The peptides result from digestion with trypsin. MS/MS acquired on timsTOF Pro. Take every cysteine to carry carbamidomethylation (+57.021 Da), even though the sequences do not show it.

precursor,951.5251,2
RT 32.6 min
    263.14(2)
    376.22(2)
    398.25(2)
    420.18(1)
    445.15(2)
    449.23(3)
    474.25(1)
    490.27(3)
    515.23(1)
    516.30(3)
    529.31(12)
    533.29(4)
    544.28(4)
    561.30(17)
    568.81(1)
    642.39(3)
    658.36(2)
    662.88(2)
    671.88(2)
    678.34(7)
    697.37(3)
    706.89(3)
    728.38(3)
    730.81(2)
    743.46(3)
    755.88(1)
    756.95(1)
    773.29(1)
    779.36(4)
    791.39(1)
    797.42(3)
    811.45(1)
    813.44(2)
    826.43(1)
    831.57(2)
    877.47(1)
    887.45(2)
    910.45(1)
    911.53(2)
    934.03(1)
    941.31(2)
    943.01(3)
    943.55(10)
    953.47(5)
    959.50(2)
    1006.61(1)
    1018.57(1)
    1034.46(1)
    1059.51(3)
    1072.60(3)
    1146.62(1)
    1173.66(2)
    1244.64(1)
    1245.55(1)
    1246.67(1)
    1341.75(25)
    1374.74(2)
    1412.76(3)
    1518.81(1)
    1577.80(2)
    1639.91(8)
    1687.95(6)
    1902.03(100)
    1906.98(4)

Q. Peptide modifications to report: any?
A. No, none to report.

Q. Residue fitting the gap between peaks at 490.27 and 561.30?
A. Between the peaks lies a gap of 71.03, matching alanine (A), for which the residue mass is 71.04.

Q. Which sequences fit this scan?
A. YVLNAPATEVTTLPSGLR 99%

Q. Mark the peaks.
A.
1341.75 → y13
561.30 → b5
529.31 → y5
943.55 → y9
1639.91 → y16
544.28 → b5-NH3
706.89 → y14 2+
943.01 → prec-NH3 2+
1412.76 → y14
1072.60 → y10
743.46 → y7
642.39 → y6
490.27 → b4
662.88 → y13-NH3 2+
263.14 → b2
959.50 → b9
1173.66 → y11
658.36 → b6
376.22 → b3
811.45 → y16-H2O 2+